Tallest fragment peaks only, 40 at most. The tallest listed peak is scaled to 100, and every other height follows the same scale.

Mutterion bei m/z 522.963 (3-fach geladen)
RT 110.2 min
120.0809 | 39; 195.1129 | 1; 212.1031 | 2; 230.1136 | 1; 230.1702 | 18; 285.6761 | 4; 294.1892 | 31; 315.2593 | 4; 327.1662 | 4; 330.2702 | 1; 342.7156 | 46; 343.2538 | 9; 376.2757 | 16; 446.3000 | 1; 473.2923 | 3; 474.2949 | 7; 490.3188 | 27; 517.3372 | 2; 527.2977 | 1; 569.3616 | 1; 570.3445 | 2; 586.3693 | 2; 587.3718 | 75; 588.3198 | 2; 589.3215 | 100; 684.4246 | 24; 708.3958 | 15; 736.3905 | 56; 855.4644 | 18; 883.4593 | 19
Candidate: [+229.1629]-LMDFFPPNK[+229.1629] (0.99)
PTMs: a TMT 6/10/11-plex tag on the N-terminus and a TMT 6/10/11-plex tag on K9
Calculated mass: 1565.8682 Da
Share of listed intensity explained: 98%
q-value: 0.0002
Source protein: Protein krasavietz (kra, Q9VNE2)
Position in protein: 216-224
Precursor neutral mass: 1565.867 Da
Order taken from the database: none
Annotated peaks:
ion	m/z
b3	589.3215
y3	587.3718
b4	736.3905
y4++	342.7156
imm(F)	120.0809
y3++	294.1892
y2	490.3188
y4	684.4246
b5	883.4593
whole tag	230.1702
a5	855.4644
y1	376.2757
a4	708.3958
b1	343.2538
b2	474.2949
a1	315.2593
y3-NH3++	285.6761
y2-NH3	473.2923
y3-NH3	570.3445
int PN	212.1031
y3-H2O	569.3616
int PP	195.1129
a2	446.3000

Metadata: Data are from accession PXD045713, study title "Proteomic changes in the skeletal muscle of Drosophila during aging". Origin (species): Drosophila melanogaster. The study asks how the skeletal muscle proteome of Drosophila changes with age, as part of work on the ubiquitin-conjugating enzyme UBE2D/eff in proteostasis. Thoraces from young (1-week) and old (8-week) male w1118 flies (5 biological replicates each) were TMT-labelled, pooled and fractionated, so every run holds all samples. Conditions of this sample: run type: fraction series; strain: w1118; material: thorax (skeletal muscle), male; mixed conditions: age 1 week and 8 weeks; fraction: 14. Proteolysis was carried out with trypsin. The measurements used Orbitrap Fusion as the mass spectrometer and HCD for fragmentation.